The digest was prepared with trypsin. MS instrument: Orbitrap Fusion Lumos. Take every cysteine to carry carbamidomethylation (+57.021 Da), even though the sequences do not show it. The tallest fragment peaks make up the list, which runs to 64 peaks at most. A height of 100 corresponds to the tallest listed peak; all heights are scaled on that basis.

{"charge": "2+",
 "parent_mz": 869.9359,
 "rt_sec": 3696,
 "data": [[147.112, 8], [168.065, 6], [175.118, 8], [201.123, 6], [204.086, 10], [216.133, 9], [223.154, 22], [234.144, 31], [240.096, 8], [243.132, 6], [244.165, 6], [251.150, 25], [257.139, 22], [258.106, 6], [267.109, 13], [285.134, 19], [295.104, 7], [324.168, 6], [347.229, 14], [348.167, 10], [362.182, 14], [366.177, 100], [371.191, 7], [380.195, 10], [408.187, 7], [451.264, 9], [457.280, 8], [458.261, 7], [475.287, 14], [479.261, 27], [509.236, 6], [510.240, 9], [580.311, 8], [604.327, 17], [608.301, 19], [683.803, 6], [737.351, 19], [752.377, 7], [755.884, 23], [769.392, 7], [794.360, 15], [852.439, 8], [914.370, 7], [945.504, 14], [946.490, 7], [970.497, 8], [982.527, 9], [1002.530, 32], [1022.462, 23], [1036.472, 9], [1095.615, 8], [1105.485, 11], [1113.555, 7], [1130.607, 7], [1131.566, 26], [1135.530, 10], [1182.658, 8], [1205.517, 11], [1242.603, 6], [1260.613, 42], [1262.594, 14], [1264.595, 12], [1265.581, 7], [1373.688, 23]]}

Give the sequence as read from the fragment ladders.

The precursor m/z of 869.9359 at charge 2+ translates to a neutral mass of 1737.857 Da.

y series read C-terminus first; origin at water plus a proton (19.018):
y1 147.112: +128.094 = K
y2 234.144: +87.032 = S
y3 347.229: +113.085 = L/I
y4 475.287: +128.058 = Q
y5 604.327: +129.040 = E
y(n) 945.504: +341.177 = an open gap
y(n) 1002.530: +57.026 = G
y(n) 1131.566: +129.036 = E
y(n) 1260.613: +129.047 = E
y(n) 1373.688: +113.075 = L/I
The gap from the last y ion to the whole peptide (MH+) is 365.18, which corresponds to an open gap

b series read N-terminus first; origin at a proton (1.007):
b(n) 366.177: +365.170 = an open gap
b(n) 479.261: +113.084 = L/I
b(n) 608.301: +129.040 = E
b(n) 737.351: +129.050 = E
b(n) 794.360: +57.009 = G
b(n) 1022.462: +228.102 = a gap (could be D + L/I, or E + V, or M + P, or N + N, in either order)
b(n) 1135.530: +113.068 = L/I

From these steps alone: [365.170 Da]LEEG[228.102 Da]LEQLSK. L is written for L/I.

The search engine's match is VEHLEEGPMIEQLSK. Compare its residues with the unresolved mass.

The gap of 365.170 is VEH, calculated 365.170.
The gap of 228.102 is PM, calculated 228.093.
The whole peptide comes to 1737.861 Da, against 1737.857 measured.

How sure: firm
Ions assigned: y1 147.112; a2 201.123; y2-H2O 216.133; int HL-CO 223.154; y2 234.144; int EQ-H2O 240.096; int LE 243.132; int HL 251.150; int EQ 258.106; int EH 267.109; y3 347.229; b3-H2O 348.167; int EHL-H2O 362.182; b3 366.177; int IEQ 371.191; int EHL 380.195; a4 451.264; y4-H2O 457.280; y4-NH3 458.261; y4 475.287; b4 479.261; int EHLE 509.236; a5 580.311; y5 604.327; b5 608.301; b6 737.351; y13++ 755.884; b7 794.360; y8 945.504; y9 1002.530; b9 1022.462; y10-H2O 1113.555; y10 1131.566; b10 1135.530; y11-H2O 1242.603; y11 1260.613; b11 1264.595; y12 1373.688